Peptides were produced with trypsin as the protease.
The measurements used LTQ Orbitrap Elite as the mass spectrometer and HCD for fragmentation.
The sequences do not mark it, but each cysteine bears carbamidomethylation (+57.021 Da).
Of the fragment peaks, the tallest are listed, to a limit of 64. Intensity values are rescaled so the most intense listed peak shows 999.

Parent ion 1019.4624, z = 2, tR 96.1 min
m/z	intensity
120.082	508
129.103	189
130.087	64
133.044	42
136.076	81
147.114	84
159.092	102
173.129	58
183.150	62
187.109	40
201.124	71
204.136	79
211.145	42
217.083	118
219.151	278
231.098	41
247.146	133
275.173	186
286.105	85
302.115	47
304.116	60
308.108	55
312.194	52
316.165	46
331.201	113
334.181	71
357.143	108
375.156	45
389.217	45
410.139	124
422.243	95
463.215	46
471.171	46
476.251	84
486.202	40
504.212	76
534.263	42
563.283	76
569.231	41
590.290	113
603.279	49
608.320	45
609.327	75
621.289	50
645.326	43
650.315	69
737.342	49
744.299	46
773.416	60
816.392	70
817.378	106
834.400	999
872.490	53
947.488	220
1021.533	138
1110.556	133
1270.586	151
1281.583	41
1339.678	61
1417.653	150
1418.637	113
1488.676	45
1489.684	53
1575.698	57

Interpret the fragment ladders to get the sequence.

At charge 2+, a precursor m/z of 1019.4624 gives a neutral mass of 2036.910 Da.

y series, read from the C-terminus, starting from water plus a proton (19.018):
y1 147.114: +128.096 = K
y? 275.173: +128.059 = possibly Q, or A + G
y? 389.217: +114.044 = N
y? 476.251: +87.034 = S
y? 563.283: +87.032 = S
y? 650.315: +87.032 = S
y? 737.342: +87.027 = S
y? 834.400: +97.058 = P
y? 947.488: +113.088 = L/I
y? 1110.556: +163.068 = Y
y? 1270.586: +160.030 = C(+57.02)
y? 1417.653: +147.067 = F
y? 1488.676: +71.023 = A
Delta (MH+ - last y): 549.24 = an unread stretch

b series, read from the N-terminus, starting from a proton (1.007):
b2 247.146: +246.139 = possibly F + V
b3 334.181: +87.035 = S
b? 621.289: +287.108 = possibly T + W

The complement of y 1488.676 lies 216.07 from b 334.181: possibly D + T, or E + S

Partial sequence: [246.139 Da]S[216.07 Da]AFCYLPSSSSN[128.059 Da]K. I and L are not distinguished.

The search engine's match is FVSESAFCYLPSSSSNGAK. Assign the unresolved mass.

246.139 Da is FV, whose residues add up to 246.137.
216.07 Da is ES, whose residues add up to 216.075.
128.059 Da is GA, whose residues add up to 128.059.
The peptide's calculated mass is 2036.915 Da.

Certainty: 0.90
Interpreted peaks: y1 147.114 | y3 275.173 | y4 389.217 | y5 476.251 | y6 563.283 | y7 650.315 | y8 737.342 | y9 834.400 | y10 947.488 | y11 1110.556 | y12 1270.586 | y13 1417.653 | y14 1488.676 | b2 247.146 | b3 334.181 | b6 621.289 | y1-H2O 129.103 | y1-NH3 130.087 | y2-NH3 201.124 | y9-H2O 816.392 | y9-NH3 817.378 | b3-H2O 316.165 | b6-H2O 603.279 | a2 219.151 | internal LP-CO 183.150 | internal VS 187.109 | internal LP 211.145 | internal SE 217.083 | internal SES-H2O 286.105 | internal SES 304.116 | internal FC 308.108 | internal SESA 375.156 | internal FCY 471.171 | imm. F 120.082 | imm. C(cam) 133.044 | imm. Y 136.076 | y14 M+1 1489.684